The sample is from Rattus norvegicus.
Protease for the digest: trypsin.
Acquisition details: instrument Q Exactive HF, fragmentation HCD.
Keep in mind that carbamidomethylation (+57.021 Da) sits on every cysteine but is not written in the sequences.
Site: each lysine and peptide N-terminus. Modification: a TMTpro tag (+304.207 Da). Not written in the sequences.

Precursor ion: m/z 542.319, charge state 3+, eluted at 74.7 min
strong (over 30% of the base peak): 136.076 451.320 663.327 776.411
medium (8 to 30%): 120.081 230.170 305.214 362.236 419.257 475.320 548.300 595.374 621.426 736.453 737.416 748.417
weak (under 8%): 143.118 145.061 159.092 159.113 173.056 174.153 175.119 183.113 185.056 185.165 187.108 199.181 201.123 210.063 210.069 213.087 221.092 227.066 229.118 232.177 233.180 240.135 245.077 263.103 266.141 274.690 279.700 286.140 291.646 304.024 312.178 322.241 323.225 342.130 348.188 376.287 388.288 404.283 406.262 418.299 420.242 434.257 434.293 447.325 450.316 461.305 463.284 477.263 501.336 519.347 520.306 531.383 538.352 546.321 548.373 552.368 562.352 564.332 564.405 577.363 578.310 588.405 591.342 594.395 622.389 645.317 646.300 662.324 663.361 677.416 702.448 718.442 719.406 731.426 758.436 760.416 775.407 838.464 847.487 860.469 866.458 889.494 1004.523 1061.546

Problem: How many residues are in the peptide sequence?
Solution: Length: 9 residues.

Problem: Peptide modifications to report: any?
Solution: Yes, the peptide is modified: deamidation on N6.

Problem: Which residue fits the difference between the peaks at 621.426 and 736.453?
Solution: The gap amounts to 115.027; the matching residue is asparagine (N) with deamidation at residue mass 115.027.

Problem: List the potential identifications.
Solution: {"NEDLIN[+0.9840]GIK": "high"}

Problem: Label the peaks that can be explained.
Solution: {"145.061": "N[+0.9840]G-CO internal", "173.056": "N[+0.9840]G internal", "201.123": "DL-CO internal", "227.066": "ED-H2O internal", "229.118": "DL internal", "245.077": "ED internal", "286.140": "IN[+0.9840]G internal", "305.214": "tag ion", "419.257": "b1", "434.293": "y1-NH3", "451.320": "y1", "520.306": "a2", "548.300": "b2", "564.405": "y2", "621.426": "y3", "645.317": "b3-H2O", "646.300": "b3-NH3", "663.327": "b3", "718.442": "y4-H2O", "736.453": "y4", "748.417": "a4", "776.411": "b4", "889.494": "b5", "1004.523": "b6", "1061.546": "b7"}

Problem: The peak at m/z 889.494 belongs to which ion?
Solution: The ion at m/z 889.494 is b5, corresponding to the first 5 residues (NEDLI), charge 1+.

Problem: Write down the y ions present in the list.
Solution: y1, y2, y3 and y4.